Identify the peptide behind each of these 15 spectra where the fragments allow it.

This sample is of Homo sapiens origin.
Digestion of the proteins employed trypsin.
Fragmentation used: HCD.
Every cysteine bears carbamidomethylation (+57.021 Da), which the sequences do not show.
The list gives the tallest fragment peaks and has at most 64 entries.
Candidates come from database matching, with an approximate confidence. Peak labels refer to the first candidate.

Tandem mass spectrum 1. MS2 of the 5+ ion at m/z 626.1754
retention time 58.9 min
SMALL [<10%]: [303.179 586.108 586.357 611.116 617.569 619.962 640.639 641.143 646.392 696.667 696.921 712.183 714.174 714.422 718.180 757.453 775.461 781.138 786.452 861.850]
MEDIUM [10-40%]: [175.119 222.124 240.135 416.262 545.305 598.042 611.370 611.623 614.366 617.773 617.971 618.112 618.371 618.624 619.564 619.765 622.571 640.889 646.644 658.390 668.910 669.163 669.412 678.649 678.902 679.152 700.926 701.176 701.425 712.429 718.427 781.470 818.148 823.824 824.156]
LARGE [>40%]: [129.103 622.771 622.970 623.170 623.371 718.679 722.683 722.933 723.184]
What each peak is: 175.12 y1, 303.18 y2, 416.26 y3, 545.31 y4, 658.39 y5, 786.45 y6, 598.04 y14^3, 240.14 b2, 781.14 b19^3, 823.82 b20^3, 222.12 b2-H2O, 622.57 prec-H2O^5, 622.77 prec-NH3^5, 622.97 prec-NH3^5 M+1, 623.17 prec-NH3^5 M+2, 623.37 prec-NH3^5 M+3, 781.47 b19^3 M+1, 824.16 b20^3 M+1
Putative IDs:
1. [Gln->pyro-Glu]-QKSQLQRLLQELRRRLTPLQLEIQR (fairly high)
Elemental formula: C136H240N46O38
Share of listed intensity explained: 37%
Taxon: Homo sapiens

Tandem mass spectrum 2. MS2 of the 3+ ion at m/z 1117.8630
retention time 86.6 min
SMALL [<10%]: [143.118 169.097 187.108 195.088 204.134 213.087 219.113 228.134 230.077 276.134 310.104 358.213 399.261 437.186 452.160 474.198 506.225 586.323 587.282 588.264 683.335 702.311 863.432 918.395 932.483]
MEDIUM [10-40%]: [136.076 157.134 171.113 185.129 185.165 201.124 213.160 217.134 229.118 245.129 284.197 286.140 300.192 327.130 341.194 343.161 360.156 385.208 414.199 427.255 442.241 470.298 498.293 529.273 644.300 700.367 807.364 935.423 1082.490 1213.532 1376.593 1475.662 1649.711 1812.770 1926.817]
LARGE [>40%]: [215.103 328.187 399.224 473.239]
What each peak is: 204.13 y2, 341.19 y3, 442.24 y4, 529.27 y5, 644.30 y6, 807.36 y7, 935.42 y8, 1082.49 y9, 1213.53 y10, 1376.59 y11, 1475.66 y12, 187.11 y2-NH3, 918.40 y8-NH3, 284.20 int IVA, 327.13 int NDP, 328.19 int DIV, 343.16 int IND, 358.21 int PFI, 360.16 int DPF, 399.22 int DIVA, 414.20 int AIND, 473.24 int DPFI, 474.20 int NDPF, 506.23 int DLNY, 586.32 int PFIDL, 700.37 int PFIDLN, 136.08 Y immonium
Putative IDs:
1. [Carbamyl]-VDIVAINDPFIDLNYMVYMFQYDSTHGK (fairly high)
Elemental formula: C153H223N35O46S2
Share of listed intensity explained: 56%
Taxon: Homo sapiens

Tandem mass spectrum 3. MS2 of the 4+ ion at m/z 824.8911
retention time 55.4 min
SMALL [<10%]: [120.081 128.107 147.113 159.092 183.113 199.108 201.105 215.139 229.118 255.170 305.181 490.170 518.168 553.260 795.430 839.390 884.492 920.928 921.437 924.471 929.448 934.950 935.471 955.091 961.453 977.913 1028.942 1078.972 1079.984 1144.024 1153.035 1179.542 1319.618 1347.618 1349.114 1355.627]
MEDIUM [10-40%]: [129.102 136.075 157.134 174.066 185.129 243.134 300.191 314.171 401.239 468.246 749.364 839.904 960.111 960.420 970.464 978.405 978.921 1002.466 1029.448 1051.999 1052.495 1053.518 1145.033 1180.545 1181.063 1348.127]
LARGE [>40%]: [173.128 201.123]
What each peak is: 147.11 y1, 305.18 y3, 468.25 y4, 795.43 y7, 924.47 y8, 1053.52 y9, 839.39 y14^2, 920.93 y15^2, 1002.47 y16^2, 1052.00 y17^2, 1145.03 y18^2, 1180.55 y19^2, 1347.62 y22^2, 201.12 b2, 300.19 b3, 401.24 b4, 129.10 y1-H2O, 183.11 b2-H2O, 173.13 a2, 215.14 int LE-CO, 243.13 int LE, 136.08 Y immonium, 159.09 W immonium, 921.44 y15^2 M+1, 1052.50 y17^2 M+1, 1348.13 y22^2 M+1
Putative IDs:
1. SLVTW[Oxidation]GNYAWVYYHMDQLEEAQKYTGK (medium)
2. SLVTWGNYAW[Oxidation]VYYHMDQLEEAQKYTGK (very low)
The site of the modification is ambiguous.
Taxon: Homo sapiens

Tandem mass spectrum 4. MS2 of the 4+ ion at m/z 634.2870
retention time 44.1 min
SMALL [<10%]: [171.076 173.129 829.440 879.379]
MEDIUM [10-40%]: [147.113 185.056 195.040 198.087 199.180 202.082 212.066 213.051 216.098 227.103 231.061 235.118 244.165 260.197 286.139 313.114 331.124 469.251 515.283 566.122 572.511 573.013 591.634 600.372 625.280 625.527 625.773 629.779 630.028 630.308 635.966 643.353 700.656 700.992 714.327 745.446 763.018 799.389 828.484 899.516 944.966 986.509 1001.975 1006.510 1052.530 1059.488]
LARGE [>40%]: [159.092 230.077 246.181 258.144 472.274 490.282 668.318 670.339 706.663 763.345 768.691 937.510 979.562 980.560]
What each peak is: 147.11 y1, 246.18 y2, 472.27 y4, 600.37 y5, 828.48 y7, 899.52 y8, 643.35 y11^2, 829.44 y14^2, 591.63 y15^3, 1001.98 y17^2, 668.32 y17^3, 1059.49 y18^2, 706.66 y18^3, 768.69 y19^3, 230.08 b2, 212.07 b2-H2O, 213.05 b2-NH3, 202.08 a2, 629.78 prec-NH3^4, 515.28 int EKKE, 159.09 W immonium, 630.03 prec-NH3^4 M+1
Putative IDs:
1. DNWDDDDDEKKEEAEVKPEVK as its M+1 isotope (fairly high)
Elemental formula: C106H161N27O45
Share of listed intensity explained: 40%
Taxon: Homo sapiens

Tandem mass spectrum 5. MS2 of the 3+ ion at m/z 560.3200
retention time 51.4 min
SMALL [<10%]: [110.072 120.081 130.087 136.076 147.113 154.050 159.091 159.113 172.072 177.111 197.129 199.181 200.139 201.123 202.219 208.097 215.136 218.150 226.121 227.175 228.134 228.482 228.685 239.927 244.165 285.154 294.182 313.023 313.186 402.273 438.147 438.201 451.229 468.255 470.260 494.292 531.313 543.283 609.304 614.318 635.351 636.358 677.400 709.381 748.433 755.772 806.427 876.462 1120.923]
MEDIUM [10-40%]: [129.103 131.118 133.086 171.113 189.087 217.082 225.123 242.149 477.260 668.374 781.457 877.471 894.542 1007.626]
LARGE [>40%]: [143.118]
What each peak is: 147.11 y1, 218.15 y2, 402.27 y4, 531.31 y5, 668.37 y6, 781.46 y7, 894.54 y8, 1007.63 y9, 171.11 b2, 129.10 y1-H2O, 130.09 y1-NH3, 200.14 y2-H2O, 201.12 y2-NH3, 143.12 a2, 189.09 int SE-CO, 199.18 int LL-CO, 217.08 int SE, 227.18 int LL, 451.23 int LHEA, 110.07 H immonium
Putative IDs:
1. AVSEGN[Deamidated]LLLLHEALAK (medium)
2. AVSEGNLLLLHEALAK as its M+1 isotope (very low)
Either deamidation, or the instrument picked a heavier isotope.
Taxon: Homo sapiens

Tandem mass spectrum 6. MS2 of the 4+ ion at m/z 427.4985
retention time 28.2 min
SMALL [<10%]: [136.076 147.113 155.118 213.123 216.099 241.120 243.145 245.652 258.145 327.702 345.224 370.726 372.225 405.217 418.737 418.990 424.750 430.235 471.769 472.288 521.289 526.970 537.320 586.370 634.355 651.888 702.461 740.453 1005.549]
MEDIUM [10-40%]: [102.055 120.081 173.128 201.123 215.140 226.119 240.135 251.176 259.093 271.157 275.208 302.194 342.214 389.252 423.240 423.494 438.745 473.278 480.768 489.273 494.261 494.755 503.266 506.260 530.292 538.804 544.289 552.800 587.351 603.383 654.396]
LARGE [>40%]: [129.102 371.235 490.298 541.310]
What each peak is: 147.11 y1, 275.21 y2, 389.25 y3, 490.30 y4, 245.65 y4^2, 603.38 y5, 302.19 y5^2, 702.46 y6, 480.77 y8^2, 537.32 y9^2, 651.89 y11^2, 526.97 y13^3, 258.15 b2, 405.22 b3, 506.26 b4, 634.36 b5, 438.75 b7^2, 503.27 b8^2, 552.80 b9^2, 129.10 y1-H2O, 372.23 y3-NH3, 472.29 y4-H2O, 473.28 y4-NH3, 471.77 y8-H2O^2, 240.14 b2-H2O, 241.12 b2-NH3, 430.24 b7-NH3^2, 494.26 b8-H2O^2, 494.76 b8-NH3^2, 544.29 b9-NH3^2, 423.24 prec-NH3^4, 215.14 int LT, 216.10 int TN, 243.15 int NK, 259.09 int EE, 102.06 E immonium, 120.08 F immonium, 423.49 prec-NH3^4 M+1
Putative IDs:
1. KEFTKLEEVLTNKK (high)
Elemental formula: C77H131N19O24
Share of listed intensity explained: 61%
Taxon: Homo sapiens

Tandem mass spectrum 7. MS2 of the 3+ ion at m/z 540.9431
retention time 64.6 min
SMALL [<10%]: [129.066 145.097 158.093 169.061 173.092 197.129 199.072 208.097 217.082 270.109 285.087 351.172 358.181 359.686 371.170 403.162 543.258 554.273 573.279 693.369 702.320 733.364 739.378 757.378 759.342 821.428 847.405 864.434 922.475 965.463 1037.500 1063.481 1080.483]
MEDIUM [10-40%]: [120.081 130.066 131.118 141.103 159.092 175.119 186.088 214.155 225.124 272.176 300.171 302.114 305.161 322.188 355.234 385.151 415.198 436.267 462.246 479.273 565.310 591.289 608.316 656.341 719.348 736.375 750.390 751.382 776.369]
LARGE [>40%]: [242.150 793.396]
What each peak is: 175.12 y1, 322.19 y2, 479.27 y3, 608.32 y4, 736.38 y5, 793.40 y6, 864.43 y7, 242.15 b2, 355.23 b3, 656.34 b5, 158.09 y1-NH3, 305.16 y2-NH3, 462.25 y3-NH3, 591.29 y4-NH3, 719.35 y5-NH3, 359.69 y5-H2O^2, 776.37 y6-NH3, 847.41 y7-NH3, 1063.48 y9-NH3, 225.12 b2-NH3, 739.38 b6-H2O, 214.16 a2, 129.07 int AG, 145.10 int TA-CO, 173.09 int TA, 186.09 int GQ, 199.07 int DT-H2O, 217.08 int DT, 272.18 int LW-CO, 300.17 int LW, 302.11 int WD, 385.15 int WDT-H2O, 403.16 int WDT, 415.20 int LWD, 543.26 int QLWD, 120.08 F immonium, 159.09 W immonium
Putative IDs:
1. IQLWDTAGQER[Deamidated]FR (high)
Elemental formula: C72H109N21O22
Share of listed intensity explained: 71%

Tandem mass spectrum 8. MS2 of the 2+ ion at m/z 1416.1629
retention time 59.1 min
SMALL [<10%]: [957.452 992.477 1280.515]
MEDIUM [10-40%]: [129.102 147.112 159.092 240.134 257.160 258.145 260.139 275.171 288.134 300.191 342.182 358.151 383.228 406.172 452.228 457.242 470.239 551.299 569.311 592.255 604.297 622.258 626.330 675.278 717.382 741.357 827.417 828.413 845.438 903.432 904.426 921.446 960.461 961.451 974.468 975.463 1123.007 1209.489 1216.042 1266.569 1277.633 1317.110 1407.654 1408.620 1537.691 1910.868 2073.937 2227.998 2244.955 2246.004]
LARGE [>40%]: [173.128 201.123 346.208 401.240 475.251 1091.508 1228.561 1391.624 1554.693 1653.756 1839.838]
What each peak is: 147.11 y1, 275.17 y2, 346.21 y3, 475.25 y4, 604.30 y5, 717.38 y6, 845.44 y7, 960.46 y8, 1091.51 y9, 1228.56 y10, 1391.62 y11, 1554.69 y12, 1653.76 y13, 1839.84 y14, 1910.87 y15, 2073.94 y16, 1123.01 y18^2, 1216.04 y19^2, 1266.57 y20^2, 201.12 b2, 300.19 b3, 401.24 b4, 921.45 b8, 992.48 b9, 1277.63 b11, 129.10 y1-H2O, 257.16 y2-H2O, 258.15 y2-NH3, 457.24 y4-H2O, 827.42 y7-H2O, 828.41 y7-NH3, 383.23 b4-H2O, 569.31 b5-H2O, 626.33 b6-H2O, 741.36 b7-NH3, 903.43 b8-H2O, 904.43 b8-NH3, 974.47 b9-H2O, 975.46 b9-NH3, 173.13 a2, 1407.65 prec-NH3^2, 260.14 int TW-CO, 288.13 int TW, 358.15 int WGN, 406.17 int GNYA, 159.09 W immonium
Putative IDs:
1. SLVTWGNYAWVYYHMDQLEEAQK (high)
Elemental formula: C131H183N31O38S
Share of listed intensity explained: 84%
Taxon: Homo sapiens

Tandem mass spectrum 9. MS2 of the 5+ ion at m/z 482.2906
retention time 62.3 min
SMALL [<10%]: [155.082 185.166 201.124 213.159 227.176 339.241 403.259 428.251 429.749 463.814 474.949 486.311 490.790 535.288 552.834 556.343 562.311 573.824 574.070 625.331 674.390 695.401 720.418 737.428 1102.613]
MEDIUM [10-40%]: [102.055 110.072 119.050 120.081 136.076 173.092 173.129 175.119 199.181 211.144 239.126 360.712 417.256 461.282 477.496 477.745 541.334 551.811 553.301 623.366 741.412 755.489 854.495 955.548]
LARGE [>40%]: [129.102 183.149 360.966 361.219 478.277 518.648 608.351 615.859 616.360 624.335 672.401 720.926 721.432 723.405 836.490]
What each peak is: 175.12 y1, 461.28 y4, 608.35 y5, 721.43 y6, 361.22 y6^2, 429.75 y7^2, 955.55 y8, 478.28 y8^2, 1102.61 y9, 551.81 y9^2, 615.86 y10^2, 672.40 y11^2, 720.93 y12^2, 518.65 y13^3, 556.34 y14^3, 741.41 b7, 854.50 b8, 553.30 b5-H2O, 624.34 b6-H2O, 723.41 b7-H2O, 836.49 b8-H2O, 102.06 a1, 173.09 a2, 183.15 int LP-CO, 185.17 int VI-CO, 199.18 int IL-CO, 211.14 int LP, 213.16 int VI, 227.18 int IL, 339.24 int PIK, 428.25 int KEAV, 486.31 int PIKF, 720.42 int PIKFPH, 110.07 H immonium, 120.08 F immonium, 616.36 y10^2 M+1
Putative IDs:
1. EALKEAVILPIKFPHLFTGKR (high)
Elemental formula: C115H187N29O27
Share of listed intensity explained: 74%

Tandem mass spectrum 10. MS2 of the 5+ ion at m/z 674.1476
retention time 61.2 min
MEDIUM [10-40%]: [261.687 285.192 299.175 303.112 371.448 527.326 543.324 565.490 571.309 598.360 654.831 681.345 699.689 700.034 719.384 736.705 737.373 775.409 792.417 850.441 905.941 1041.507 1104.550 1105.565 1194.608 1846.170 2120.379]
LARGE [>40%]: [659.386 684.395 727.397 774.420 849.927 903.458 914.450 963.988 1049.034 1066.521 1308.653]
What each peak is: 659.39 y5, 774.42 y6, 903.46 y7, 1066.52 y8, 1194.61 y9, 1308.65 y10, 654.83 y10^2, 792.42 y12^2, 849.93 y13^2, 914.45 y14^2, 963.99 y15^2, 1049.03 y17^2, 699.69 y17^3, 285.19 b2, 527.33 b4, 598.36 b5, 727.40 b6, 905.94 y14-NH3^2, 1104.55 y18-NH3^2, 299.18 int QGL, 303.11 int GNM
Putative IDs:
1. [Carbamyl]-LKLEAELGNMQGLVEDFKNKYEDEINKR (high)
Elemental formula: C146H236N40O49S
Share of listed intensity explained: 71%
Taxon: Homo sapiens

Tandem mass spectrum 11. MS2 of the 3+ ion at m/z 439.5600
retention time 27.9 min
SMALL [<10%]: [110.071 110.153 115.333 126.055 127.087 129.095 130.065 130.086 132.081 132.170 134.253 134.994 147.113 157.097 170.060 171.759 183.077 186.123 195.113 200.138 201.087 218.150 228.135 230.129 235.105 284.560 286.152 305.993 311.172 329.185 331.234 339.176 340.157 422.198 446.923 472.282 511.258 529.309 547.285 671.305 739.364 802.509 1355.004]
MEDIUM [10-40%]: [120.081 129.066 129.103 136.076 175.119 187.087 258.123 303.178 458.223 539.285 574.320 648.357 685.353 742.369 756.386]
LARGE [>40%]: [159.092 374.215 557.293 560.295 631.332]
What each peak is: 175.12 y1, 303.18 y2, 374.22 y3, 560.30 y4, 631.33 y5, 200.14 b2, 329.19 b3, 458.22 b4, 557.29 b5, 685.35 b6, 756.39 b7, 286.15 y2-NH3, 742.37 y6-NH3, 311.17 b3-H2O, 539.29 b5-H2O, 739.36 b7-NH3, 183.08 int AE-H2O, 201.09 int AE, 228.14 int VQ, 230.13 int AW-CO, 258.12 int AW, 159.09 W immonium
Putative IDs:
1. KAEEVQAWAQR as its M+1 isotope (fairly high)
Elemental formula: C57H90N18O18
Share of listed intensity explained: 67%
Taxon: Homo sapiens

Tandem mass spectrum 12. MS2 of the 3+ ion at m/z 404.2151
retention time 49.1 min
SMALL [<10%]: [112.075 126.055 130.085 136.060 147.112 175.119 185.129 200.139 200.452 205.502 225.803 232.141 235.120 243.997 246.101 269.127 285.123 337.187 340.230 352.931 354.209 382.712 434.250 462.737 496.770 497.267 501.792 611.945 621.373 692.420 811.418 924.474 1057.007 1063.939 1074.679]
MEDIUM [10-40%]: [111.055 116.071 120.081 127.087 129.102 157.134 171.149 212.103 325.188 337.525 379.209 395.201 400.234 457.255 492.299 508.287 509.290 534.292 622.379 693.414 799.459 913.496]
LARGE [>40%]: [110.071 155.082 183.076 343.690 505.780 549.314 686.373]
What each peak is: 175.12 y1, 232.14 y2, 379.21 y3, 549.31 y5, 686.37 y6, 343.69 y6^2, 799.46 y7, 400.23 y7^2, 913.50 y8, 457.26 y8^2, 505.78 y9^2, 337.53 y9^3, 534.29 y10^2, 497.27 y9-NH3^2, 183.08 b2-H2O, 116.07 a1, 127.09 int GP-CO, 155.08 int GP, 212.10 int PN, 325.19 int PNL, 110.07 H immonium, 120.08 F immonium
Putative IDs:
1. [Acetyl]-TGPNLHGLFGR (high)
Elemental formula: C54H83N17O15
Share of listed intensity explained: 70%
Taxon: Homo sapiens

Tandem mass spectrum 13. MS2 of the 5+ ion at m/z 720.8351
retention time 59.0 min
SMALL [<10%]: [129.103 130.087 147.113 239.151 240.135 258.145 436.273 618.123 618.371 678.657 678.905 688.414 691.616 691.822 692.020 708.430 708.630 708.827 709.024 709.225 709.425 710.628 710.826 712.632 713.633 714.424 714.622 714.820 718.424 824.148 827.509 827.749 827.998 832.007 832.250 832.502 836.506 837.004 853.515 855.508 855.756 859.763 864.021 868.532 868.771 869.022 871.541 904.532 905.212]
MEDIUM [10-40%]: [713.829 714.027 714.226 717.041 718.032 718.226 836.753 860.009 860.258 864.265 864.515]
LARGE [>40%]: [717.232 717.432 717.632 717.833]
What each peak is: 147.11 y1, 871.54 y7, 436.27 y7^2, 129.10 y1-H2O, 130.09 y1-NH3, 258.15 y2-H2O, 853.52 y7-H2O, 717.43 y12-H2O^2, 239.15 b2-H2O, 240.14 b2-NH3, 717.04 prec-H2O^5, 717.23 prec-NH3^5
Putative IDs:
1. QKSQLQRLLQELRRRLTPLQLEIQRVVEK as its M+1 isotope (low)

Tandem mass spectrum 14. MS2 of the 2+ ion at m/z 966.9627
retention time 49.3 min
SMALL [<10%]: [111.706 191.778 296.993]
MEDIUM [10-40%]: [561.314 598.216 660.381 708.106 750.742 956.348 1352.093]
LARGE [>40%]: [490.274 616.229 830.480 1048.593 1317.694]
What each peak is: 490.27 y4, 561.31 y5, 660.38 y6, 830.48 y8, 1048.59 y10, 1317.69 y13, 616.23 b9, 598.22 b9-H2O
Putative IDs:
1. AGSGGGGGDPGDAFGIVAPFAR (fairly high)
Elemental formula: C84H125N25O28
Share of listed intensity explained: 81%
Taxon: Homo sapiens

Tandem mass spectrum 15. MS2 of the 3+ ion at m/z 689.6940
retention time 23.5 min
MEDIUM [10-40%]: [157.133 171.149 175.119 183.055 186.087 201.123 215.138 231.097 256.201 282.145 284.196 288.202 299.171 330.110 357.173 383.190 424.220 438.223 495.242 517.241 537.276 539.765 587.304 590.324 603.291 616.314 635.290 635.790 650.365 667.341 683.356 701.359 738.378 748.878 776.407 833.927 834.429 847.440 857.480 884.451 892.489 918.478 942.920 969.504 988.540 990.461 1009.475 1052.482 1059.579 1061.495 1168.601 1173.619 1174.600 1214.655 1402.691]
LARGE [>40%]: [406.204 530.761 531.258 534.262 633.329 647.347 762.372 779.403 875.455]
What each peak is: 175.12 y1, 406.20 y4, 534.26 y5, 647.35 y6, 762.37 y7, 875.46 y8, 988.54 y9, 1059.58 y10, 1173.62 y11, 748.88 y14^2, 834.43 y15^2, 186.09 b2, 299.17 b3, 517.24 y5-NH3, 282.15 b3-NH3, 383.19 b4-NH3, 531.26 b10-H2O^2, 1174.60 b11-H2O, 215.14 int LT
Putative IDs:
1. QGLTK[Carbamyl]DAHNALLDIQSSGR (high)
Elemental formula: C85H143N29O31
Share of listed intensity explained: 42%